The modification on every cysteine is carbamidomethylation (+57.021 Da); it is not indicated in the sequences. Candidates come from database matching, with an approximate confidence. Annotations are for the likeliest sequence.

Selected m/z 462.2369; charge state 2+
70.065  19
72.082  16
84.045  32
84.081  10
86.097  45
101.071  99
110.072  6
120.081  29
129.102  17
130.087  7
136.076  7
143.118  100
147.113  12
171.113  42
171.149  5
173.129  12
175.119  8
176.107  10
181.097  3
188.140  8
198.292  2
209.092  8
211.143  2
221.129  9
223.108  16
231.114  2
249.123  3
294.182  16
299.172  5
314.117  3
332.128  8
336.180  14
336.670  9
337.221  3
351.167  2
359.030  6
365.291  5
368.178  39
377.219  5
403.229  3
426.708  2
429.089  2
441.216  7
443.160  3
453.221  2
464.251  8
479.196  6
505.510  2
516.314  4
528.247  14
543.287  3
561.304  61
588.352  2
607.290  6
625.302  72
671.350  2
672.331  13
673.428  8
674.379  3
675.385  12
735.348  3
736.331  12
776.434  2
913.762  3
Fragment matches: 147.11: y(1), 294.18: y(2), 441.22: y(3), 528.25: y(4), 625.30: y(5), 171.11: b(2), 299.17: b(3), 129.10: y(1)-18, 130.09: y(1)-17, 377.22: y(3)-64, 464.25: y(4)-64, 561.30: y(5)-64, 607.29: y(5)-18, 735.35: y(6)-18, 736.33: y(6)-17, 368.18: y(6)-18^2, 143.12: a(2), 314.12: int. PSM[Oxidation]-18, 332.13: int. PSM[Oxidation], 479.20: int. PSM[Oxidation]F, 70.07: Imm-P, 84.05: Imm-Q-17, 84.08: Imm-K-17, 86.10: Imm-L/I, 101.07: Imm-Q, 120.08: Imm-F
Match: GLQPSM[Oxidation]FK
Match confidence: very high
Modifications: oxidation on M6
Formula: C41H66N10O12S
Calculated mass: 922.4582 Da
Share of listed intensity explained: 75%
Cleavages seen: 6 of 7
Protein match: Ubiquitin carboxyl-terminal hydrolase (SMACR_09023, A0A8S8ZXH7)
Protein positions: 385-392
Protein's organism: Sordaria macrospora
Precursor neutral mass: 922.459 Da

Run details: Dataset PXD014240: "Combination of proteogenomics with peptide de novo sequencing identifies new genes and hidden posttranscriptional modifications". Organism of origin: Sordaria macrospora. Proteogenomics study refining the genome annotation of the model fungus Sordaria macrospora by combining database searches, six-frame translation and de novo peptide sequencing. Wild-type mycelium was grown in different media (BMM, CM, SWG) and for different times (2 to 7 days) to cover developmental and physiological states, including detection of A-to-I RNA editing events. Recorded for this sample: strain: R19027 (wild type); genotype: wild type; genome: PRJNA391581; material: mycelium; time: 7 days; medium: BMM liquid medium; method: trypsin digestion, pH 8. Digest: trypsin.